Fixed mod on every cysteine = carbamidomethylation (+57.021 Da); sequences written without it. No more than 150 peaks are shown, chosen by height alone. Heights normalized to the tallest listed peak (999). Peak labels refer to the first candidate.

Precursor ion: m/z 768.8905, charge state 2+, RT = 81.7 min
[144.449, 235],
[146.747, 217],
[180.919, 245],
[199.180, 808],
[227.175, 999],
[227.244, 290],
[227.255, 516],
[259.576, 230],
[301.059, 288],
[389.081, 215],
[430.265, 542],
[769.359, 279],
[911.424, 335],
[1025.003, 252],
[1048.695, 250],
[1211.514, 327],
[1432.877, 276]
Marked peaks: 199.180 (a2) | 227.175 (b2) | 430.265 (y4) | 911.424 (y8) | 1211.514 (y11)
Proposed sequence: ILVGNEGCTYPSVK
Confidence: 90%
Modified residues: only the fixed ones
Calculated monoisotopic mass: 1535.7654 Da
Error: +0.7 ppm
Protein match: von Willebrand factor (Vwf, F1M957)
Protein's organism: Rattus norvegicus
Order not shown by the fragments: G4-E6, G7-Y10, P11-K14

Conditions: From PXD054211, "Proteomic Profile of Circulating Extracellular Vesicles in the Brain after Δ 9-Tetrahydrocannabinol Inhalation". Sample organism: Rattus norvegicus. The sample was digested using trypsin. Instrument = Q Exactive HF-X.